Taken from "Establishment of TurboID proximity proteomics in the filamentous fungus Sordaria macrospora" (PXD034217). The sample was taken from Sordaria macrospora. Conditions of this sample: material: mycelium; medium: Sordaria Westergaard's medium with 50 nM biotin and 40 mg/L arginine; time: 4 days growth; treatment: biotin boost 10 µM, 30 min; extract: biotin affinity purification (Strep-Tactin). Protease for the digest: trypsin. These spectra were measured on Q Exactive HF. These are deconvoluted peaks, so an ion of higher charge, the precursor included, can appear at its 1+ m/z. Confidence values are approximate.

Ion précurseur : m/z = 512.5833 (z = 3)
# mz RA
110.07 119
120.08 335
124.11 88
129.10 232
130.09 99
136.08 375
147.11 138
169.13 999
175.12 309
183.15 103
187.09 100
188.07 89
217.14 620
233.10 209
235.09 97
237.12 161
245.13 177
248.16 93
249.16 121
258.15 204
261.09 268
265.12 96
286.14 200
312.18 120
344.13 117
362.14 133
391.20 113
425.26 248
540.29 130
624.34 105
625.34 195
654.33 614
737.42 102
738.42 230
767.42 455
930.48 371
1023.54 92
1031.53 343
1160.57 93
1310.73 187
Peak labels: imm(H) (110.07) | imm(Y) (136.08) | y1 (175.12) | a2 (217.14) | internal ME-CO (233.10) | internal TY-CO (237.12) | b2 (245.13) | internal ME (261.09) | internal TY (265.12) | y2 (312.18) | internal MET-H2O (344.13) | internal MET (362.14) | internal YIN (391.20) | y3 (425.26) | y4 (540.29) | y5 (654.33) | y6 (767.42) | y7 (930.48) | y8 (1031.53) | y9 (1160.57)
Candidate: LMMETYINDLHR
Confidence: 0.99
Theoretical neutral mass: 1534.7272 Da
Error: +0.6 ppm
Share of listed intensity explained: 57%
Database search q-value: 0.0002